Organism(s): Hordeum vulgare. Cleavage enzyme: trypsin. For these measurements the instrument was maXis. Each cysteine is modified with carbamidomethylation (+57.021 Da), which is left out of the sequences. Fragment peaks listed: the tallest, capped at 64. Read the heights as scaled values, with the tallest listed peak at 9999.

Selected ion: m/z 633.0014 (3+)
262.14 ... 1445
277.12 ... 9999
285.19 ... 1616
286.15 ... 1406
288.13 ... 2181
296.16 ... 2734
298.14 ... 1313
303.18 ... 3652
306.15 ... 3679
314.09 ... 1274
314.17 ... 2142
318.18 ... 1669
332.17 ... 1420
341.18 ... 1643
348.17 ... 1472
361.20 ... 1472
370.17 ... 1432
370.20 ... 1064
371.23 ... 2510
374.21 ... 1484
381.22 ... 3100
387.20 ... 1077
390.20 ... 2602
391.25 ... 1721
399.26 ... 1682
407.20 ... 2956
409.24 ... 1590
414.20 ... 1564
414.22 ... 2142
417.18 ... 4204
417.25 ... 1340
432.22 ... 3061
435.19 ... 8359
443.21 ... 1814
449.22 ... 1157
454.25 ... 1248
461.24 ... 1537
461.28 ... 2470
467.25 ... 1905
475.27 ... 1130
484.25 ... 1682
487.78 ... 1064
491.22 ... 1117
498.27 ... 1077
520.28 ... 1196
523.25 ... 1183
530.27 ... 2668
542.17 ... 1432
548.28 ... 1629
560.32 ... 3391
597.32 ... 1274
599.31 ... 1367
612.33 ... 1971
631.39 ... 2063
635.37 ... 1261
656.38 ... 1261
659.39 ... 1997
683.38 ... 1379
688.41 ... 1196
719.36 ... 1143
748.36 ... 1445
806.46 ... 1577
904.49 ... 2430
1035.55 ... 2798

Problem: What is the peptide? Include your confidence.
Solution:
1) SAFELAEITEFVKEAGR: very strong

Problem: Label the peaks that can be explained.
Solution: {"y3": 303.18, "y4": 432.22, "y5": 560.32, "y6": 659.39, "y7": 806.46, "b3": 306.15, "b4": 435.19, "b5": 548.28, "b7": 748.36, "y3-17": 286.15, "b3-18": 288.13, "b4-18": 417.18, "b5-18": 530.27, "a4": 407.20, "a5": 520.28, "internal-ELA-18": 296.16, "internal-ELA": 314.17, "internal-FEL": 390.20, "internal-ELAE": 443.21, "internal-AFEL": 461.24}

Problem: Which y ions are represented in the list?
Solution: y3, y4, y5, y6 and y7.

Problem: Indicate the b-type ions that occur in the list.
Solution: b3, b4, b5 and b7.

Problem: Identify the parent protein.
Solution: protein disulfide-isomerase (LOC123398538, F2CPT7), residues 375 to 391.

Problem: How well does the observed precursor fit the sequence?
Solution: Computed m/z 632.9949, giving +10.3 ppm error.